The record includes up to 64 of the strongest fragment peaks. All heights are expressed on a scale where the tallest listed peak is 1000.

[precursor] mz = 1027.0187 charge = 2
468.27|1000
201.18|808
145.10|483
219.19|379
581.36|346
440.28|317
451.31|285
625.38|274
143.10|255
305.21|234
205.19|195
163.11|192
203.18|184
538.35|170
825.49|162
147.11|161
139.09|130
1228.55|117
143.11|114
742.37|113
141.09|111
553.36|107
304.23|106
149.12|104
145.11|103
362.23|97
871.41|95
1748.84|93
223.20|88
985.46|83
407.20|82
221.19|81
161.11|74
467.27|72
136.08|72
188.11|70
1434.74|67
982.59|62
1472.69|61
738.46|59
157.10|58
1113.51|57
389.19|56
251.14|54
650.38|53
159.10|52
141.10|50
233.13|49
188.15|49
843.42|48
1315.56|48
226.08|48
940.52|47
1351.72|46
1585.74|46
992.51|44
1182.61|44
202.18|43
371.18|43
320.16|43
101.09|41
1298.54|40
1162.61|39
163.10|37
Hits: none found

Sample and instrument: The sample was obtained from Homo sapiens. Experimental condition: material: uterosacral ligament connective tissue. Digestion protease: trypsin. The experiment used Q Exactive as its mass spectrometer.